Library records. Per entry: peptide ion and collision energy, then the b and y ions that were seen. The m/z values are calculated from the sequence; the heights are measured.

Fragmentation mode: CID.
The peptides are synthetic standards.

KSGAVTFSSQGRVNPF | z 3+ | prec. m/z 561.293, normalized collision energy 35
peak 166.086 20 y1
peak 216.134 5 b2
peak 222.134 2 b5++
peak 263.139 229 y2
peak 273.156 1 b3
peak 344.193 7 b4
peak 345.190 8 y6++
peak 346.192 5 b7++
peak 377.182 35 y3
peak 389.708 5 b8++
peak 409.219 20 y7++
peak 433.224 24 b9++
peak 443.261 19 b5
peak 452.735 31 y8++
peak 476.250 43 y4
peak 496.251 45 y9++
peak 497.254 70 b10++
peak 544.309 67 b6
peak 569.786 5 y10++
peak 603.815 61 b12++
peak 620.309 8 y11++
peak 653.349 147 b13++
peak 669.844 10 y12++
peak 689.373 67 y6
peak 691.377 33 b7
peak 705.362 14 y13++
peak 710.371 999 b14++
peak 733.873 13 y14++
peak 758.897 86 b15++
peak 777.389 47 y15++
peak 778.409 29 b8
peak 817.432 22 y7
peak 865.441 22 b9
peak 904.464 5 y8
peak 991.496 5 y9
peak 993.500 19 b10

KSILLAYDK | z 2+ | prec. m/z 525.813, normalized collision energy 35
peak 147.113 1 y1
peak 216.134 25 b2
peak 262.140 56 y2
peak 278.197 2 b5++
peak 329.218 24 b3
peak 361.708 4 y6++
peak 395.247 2 b7++
peak 418.250 5 y7++
peak 425.203 100 y3
peak 442.302 55 b4
peak 496.240 171 y4
peak 555.386 67 b5
peak 609.324 202 y5
peak 626.424 51 b6
peak 722.408 215 y6
peak 789.487 70 b7
peak 835.492 243 y7
peak 904.514 244 b8
peak 922.524 999 y8

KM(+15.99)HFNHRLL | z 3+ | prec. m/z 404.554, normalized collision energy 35
peak 132.102 49 y1
peak 201.147 6 y3++
peak 207.102 12 b3++
peak 245.186 52 y2
peak 269.677 280 y4++
peak 276.138 26 b2
peak 280.636 45 b4++
peak 326.698 142 y5++
peak 337.658 144 b5++
peak 400.232 15 y6++
peak 401.287 16 y3
peak 406.187 1 b6++
peak 413.197 132 b3
peak 468.762 438 y7++
peak 484.238 44 b7++
peak 538.346 451 y4
peak 540.780 216 b8++
peak 542.279 999 y8++
peak 560.265 45 b4
peak 652.389 114 y5
peak 674.308 14 b5
peak 799.457 30 y6
peak 811.367 1 b6
peak 936.516 2 y7

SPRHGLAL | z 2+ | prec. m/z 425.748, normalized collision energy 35
peak 132.102 28 y1
peak 185.092 13 b2
peak 203.139 103 y2
peak 239.630 2 b4++
peak 268.140 21 b5++
peak 316.223 24 y3
peak 324.682 254 b6++
peak 333.706 39 y6++
peak 341.193 22 b3
peak 360.201 999 b7++
peak 373.245 13 y4
peak 382.232 37 y7++
peak 478.252 47 b4
peak 510.303 45 y5
peak 535.274 45 b5
peak 648.358 202 b6
peak 666.405 18 y6
peak 719.395 58 b7
peak 763.457 1 y7

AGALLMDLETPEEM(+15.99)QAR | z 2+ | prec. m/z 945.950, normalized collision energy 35
peak 313.187 13 b4
peak 374.215 16 y3
peak 426.271 39 b5
peak 489.221 2 y8++
peak 521.250 36 y4
peak 557.312 48 b6
peak 610.285 2 y10++
peak 650.293 37 y5
peak 672.339 72 b7
peak 733.319 4 y12++
peak 779.335 22 y6
peak 785.423 127 b8
peak 789.861 23 y13++
peak 846.403 17 y14++
peak 876.388 999 y7
peak 881.921 8 y15++
peak 910.432 1 y16++
peak 914.465 368 b9
peak 977.436 677 y8
peak 1015.513 430 b10
peak 1106.478 315 y9
peak 1112.566 7 b11
peak 1219.562 112 y10
peak 1241.608 19 b12
peak 1334.589 189 y11
peak 1370.651 28 b13
peak 1465.630 146 y12
peak 1517.686 16 b14
peak 1578.714 31 y13
peak 1645.745 13 b15
peak 1691.798 1 y14
peak 1716.782 25 b16
peak 1762.835 1 y15

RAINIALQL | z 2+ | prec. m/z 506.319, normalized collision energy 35
peak 228.140 7 b4++
peak 228.146 7 b2
peak 260.160 275 y2
peak 284.682 10 b5++
peak 320.200 195 b6++
peak 341.230 29 b3
peak 373.245 134 y3
peak 376.742 999 b7++
peak 440.772 544 b8++
peak 444.282 153 y4
peak 455.272 32 b4
peak 557.366 20 y5
peak 568.357 280 b5
peak 639.394 635 b6
peak 671.409 17 y6
peak 752.478 756 b7
peak 784.493 7 y7
peak 855.530 1 y8
peak 880.536 114 b8

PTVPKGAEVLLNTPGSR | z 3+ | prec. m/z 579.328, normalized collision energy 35
peak 175.119 8 y1
peak 199.108 36 b2
peak 208.616 14 y4++
peak 259.140 12 y5++
peak 262.151 8 y2
peak 262.166 8 b5++
peak 290.676 2 b6++
peak 298.176 155 b3
peak 316.162 13 y6++
peak 319.172 32 y3
peak 326.195 17 b7++
peak 372.704 43 y7++
peak 390.716 32 b8++
peak 395.229 17 b4
peak 416.225 596 y4
peak 429.246 50 y8++
peak 440.250 155 b9++
peak 478.780 17 y9++
peak 496.792 999 b10++
peak 517.273 290 y5
peak 523.324 29 b5
peak 543.301 54 y10++
peak 553.334 630 b11++
peak 607.330 6 y12++
peak 610.356 265 b12++
peak 631.316 914 y6
peak 651.382 19 b7
peak 660.880 466 b13++
peak 671.378 20 y13++
peak 709.406 28 b14++
peak 719.904 121 y14++
peak 737.917 27 b15++
peak 744.400 380 y7
peak 769.438 121 y15++
peak 780.425 62 b8
peak 781.433 32 b16++
peak 819.962 64 y16++
peak 857.484 76 y8
peak 879.493 176 b9
peak 956.552 8 y9
peak 992.578 304 b10
peak 1085.595 2 y10
peak 1105.662 52 b11
peak 1219.704 17 b12
peak 1320.752 5 b13
peak 1417.805 1 b14

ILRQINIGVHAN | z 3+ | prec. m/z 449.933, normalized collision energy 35
peak 133.061 4 y1
peak 171.082 2 y3++
peak 192.142 1 b3++
peak 204.098 12 y2
peak 220.616 4 y4++
peak 227.175 95 b2
peak 249.127 20 y5++
peak 256.171 16 b4++
peak 305.669 103 y6++
peak 312.713 101 b5++
peak 341.157 75 y3
peak 362.690 53 y7++
peak 369.735 556 b6++
peak 383.277 38 b3
peak 419.233 21 y8++
peak 426.277 295 b7++
peak 440.225 157 y4
peak 454.787 9 b8++
peak 483.262 32 y9++
peak 497.247 999 y5
peak 504.322 9 b9++
peak 511.335 86 b4
peak 561.312 865 y10++
peak 572.851 66 b10++
peak 608.370 70 b11++
peak 610.331 387 y6
peak 617.854 193 y11++
peak 624.419 114 b5
peak 724.374 173 y7
peak 738.462 266 b6
peak 837.458 2 y8
peak 851.546 9 b7
peak 908.568 2 b8
peak 965.516 1 y9
peak 1007.636 2 b9

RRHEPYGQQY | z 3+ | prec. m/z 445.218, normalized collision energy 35
peak 157.108 1 b2++
peak 182.081 135 y1
peak 225.638 6 b3++
peak 290.159 4 b4++
peak 310.140 27 y2
peak 313.210 1 b2
peak 420.217 33 b6++
peak 438.198 4 y3
peak 448.728 7 b7++
peak 450.268 1 b3
peak 495.220 2 y4
peak 511.222 6 y8++
peak 512.757 300 b8++
peak 576.786 999 b9++
peak 658.283 1 y5
peak 755.336 1 y6
peak 884.378 1 y7
peak 1024.507 1 b8

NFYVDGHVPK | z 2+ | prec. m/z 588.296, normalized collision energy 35
peak 244.166 248 y2
peak 262.119 227 b2
peak 269.161 1 y5++
peak 343.234 78 y3
peak 376.208 4 y7++
peak 417.182 2 b7++
peak 425.182 504 b3
peak 457.740 245 y8++
peak 480.293 24 y4
peak 515.243 8 b9++
peak 524.250 76 b4
peak 531.274 175 y9++
peak 537.314 194 y5
peak 639.277 37 b5
peak 652.341 451 y6
peak 696.299 9 b6
peak 751.410 729 y7
peak 833.358 131 b7
peak 914.473 999 y8
peak 932.426 497 b8
peak 1029.479 19 b9
peak 1061.542 5 y9

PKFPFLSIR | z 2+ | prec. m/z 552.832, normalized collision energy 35
peak 175.119 8 y1
peak 226.155 284 b2
peak 288.203 4 y2
peak 309.176 1 b5++
peak 318.197 1 y5++
peak 365.718 1 b6++
peak 366.724 15 y6++
peak 373.223 475 b3
peak 375.235 34 y3
peak 409.234 1 b7++
peak 440.258 58 y7++
peak 465.776 6 b8++
peak 470.276 7 b4
peak 488.319 15 y4
peak 504.305 129 y8++
peak 617.345 8 b5
peak 635.388 20 y5
peak 730.429 25 b6
peak 732.440 999 y6
peak 817.461 3 b7
peak 879.509 831 y7
peak 930.545 15 b8
peak 1007.604 12 y8